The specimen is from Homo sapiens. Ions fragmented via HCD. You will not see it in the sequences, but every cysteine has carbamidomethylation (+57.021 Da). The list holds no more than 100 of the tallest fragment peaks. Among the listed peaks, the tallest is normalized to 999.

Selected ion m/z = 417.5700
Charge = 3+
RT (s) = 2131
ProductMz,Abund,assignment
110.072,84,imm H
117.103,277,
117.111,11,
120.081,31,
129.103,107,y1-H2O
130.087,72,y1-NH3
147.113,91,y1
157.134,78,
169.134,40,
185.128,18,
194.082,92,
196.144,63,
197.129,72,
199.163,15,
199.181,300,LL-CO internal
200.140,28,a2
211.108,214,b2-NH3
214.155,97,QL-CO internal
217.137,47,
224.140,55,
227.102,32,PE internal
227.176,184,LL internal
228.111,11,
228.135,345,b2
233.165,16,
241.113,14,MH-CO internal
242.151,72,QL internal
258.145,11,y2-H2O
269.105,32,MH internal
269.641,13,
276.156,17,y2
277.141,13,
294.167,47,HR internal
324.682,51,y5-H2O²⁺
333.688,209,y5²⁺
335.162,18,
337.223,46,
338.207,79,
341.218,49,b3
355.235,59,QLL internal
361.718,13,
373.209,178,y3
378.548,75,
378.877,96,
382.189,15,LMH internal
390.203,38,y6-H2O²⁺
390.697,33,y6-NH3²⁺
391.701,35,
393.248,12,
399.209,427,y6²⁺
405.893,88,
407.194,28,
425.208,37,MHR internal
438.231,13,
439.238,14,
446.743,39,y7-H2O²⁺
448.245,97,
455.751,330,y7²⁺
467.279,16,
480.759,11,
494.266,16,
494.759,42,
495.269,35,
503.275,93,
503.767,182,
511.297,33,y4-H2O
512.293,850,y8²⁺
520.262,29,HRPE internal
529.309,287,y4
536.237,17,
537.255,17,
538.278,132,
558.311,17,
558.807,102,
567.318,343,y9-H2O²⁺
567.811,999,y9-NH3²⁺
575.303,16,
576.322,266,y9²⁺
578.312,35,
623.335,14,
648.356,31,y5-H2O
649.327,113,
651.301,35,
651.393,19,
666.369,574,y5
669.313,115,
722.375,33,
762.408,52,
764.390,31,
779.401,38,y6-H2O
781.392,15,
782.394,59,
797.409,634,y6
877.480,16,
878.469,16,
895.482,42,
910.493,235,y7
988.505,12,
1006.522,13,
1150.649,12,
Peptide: VQLLMHRPEK
Estimated confidence: 90%
Modifications: none
Mass error: -6.7 ppm
Share of listed intensity explained: 73%
Bond coverage: 9 of 9
Protein match: Protein Largen (PRR16, Q569H4)
Residues: 184-193
Order not fixed by the main ion series: none